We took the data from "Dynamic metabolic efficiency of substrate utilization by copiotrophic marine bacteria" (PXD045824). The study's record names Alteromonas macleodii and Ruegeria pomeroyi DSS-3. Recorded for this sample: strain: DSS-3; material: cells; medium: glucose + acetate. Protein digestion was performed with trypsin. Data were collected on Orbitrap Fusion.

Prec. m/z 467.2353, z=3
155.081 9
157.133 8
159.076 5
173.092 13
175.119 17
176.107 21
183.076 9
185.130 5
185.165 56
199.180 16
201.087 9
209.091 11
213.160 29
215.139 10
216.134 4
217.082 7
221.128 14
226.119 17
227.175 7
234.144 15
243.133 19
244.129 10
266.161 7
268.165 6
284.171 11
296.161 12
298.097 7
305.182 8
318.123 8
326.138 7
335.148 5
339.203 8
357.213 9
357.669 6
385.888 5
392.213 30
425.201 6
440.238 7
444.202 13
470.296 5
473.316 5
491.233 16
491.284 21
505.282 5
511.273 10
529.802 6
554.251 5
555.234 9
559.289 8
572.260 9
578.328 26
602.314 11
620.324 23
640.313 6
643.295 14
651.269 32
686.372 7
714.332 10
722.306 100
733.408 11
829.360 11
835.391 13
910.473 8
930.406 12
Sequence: DKLLTDAAQC(+57.02)HK
Est. probability: 90%
Modified residues: carbamidomethylation on C10 | Formula: C58H98N18O20S | Calculated mass: 1398.6925 Da | Error: -6.0 ppm | Protein: L-idonate 5-dehydrogenase (idnD, Q5LQR4) | Protein positions: 129-140 | Observed mass: 1398.684 Da | Order not shown by the fragments: D1-K2, H11-K12
Peak identities: y2 at 284.171 | y3 at 444.202 | y4 at 572.260 | y5 at 643.295 | y6 at 714.332 | y6++ at 357.669 | y7 at 829.360 | y8 at 930.406 | b2 at 244.129 | b3 at 357.213 | b4 at 470.296 | b6 at 686.372 | y2-H2O at 266.161 | y4-H2O at 554.251 | y4-NH3 at 555.234 | b2-H2O at 226.119 | b3-H2O at 339.203 | a2 at 216.134